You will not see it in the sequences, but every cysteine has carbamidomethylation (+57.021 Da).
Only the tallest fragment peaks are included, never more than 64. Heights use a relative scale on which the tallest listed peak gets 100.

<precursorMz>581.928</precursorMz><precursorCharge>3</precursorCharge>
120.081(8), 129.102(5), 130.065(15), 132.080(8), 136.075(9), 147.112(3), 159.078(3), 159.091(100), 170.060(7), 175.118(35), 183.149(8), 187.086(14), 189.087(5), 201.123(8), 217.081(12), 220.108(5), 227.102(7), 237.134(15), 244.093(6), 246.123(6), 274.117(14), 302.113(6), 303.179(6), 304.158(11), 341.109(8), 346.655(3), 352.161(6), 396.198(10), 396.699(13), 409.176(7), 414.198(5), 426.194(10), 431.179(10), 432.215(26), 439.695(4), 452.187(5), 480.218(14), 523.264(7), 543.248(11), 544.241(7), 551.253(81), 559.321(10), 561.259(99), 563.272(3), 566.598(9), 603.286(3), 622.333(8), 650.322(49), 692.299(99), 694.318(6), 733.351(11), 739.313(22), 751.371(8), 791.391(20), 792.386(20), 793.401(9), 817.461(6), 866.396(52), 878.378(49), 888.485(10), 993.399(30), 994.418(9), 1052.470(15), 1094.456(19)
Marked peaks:
ion	m/z
imm(W)	159.091
y1	175.118
internal TD-CO	189.087
internal VT	201.123
internal TD	217.081
b2	237.134
internal DGA	244.093
internal DW-CO	274.117
internal DW	302.113
y2	304.158
y5^2	346.655
b3	352.161
b4	409.176
y6-NH3^2	431.179
y3	432.215
y6^2	439.695
b5	480.218
y4-H2O	543.248
y4-NH3	544.241
b6	551.253
y4	561.259
b7	650.322
y5	692.299
b8-H2O	733.351
b8	751.371
b9	866.396
y6	878.378
y7	993.399
b10	1052.470
y8	1094.456
Shortlist:
1. VHDGAAVTDWMEQER (0.99)
Molecular formula: C73H110N22O26S
Calculated monoisotopic mass: 1742.7682 Da
Observed mass: 1742.762 Da
Peptide ends: one end was not made by the enzyme

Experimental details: The peptides come from proteins digested with trypsin. Instrument used: Q Exactive. Fragmentation used: HCD.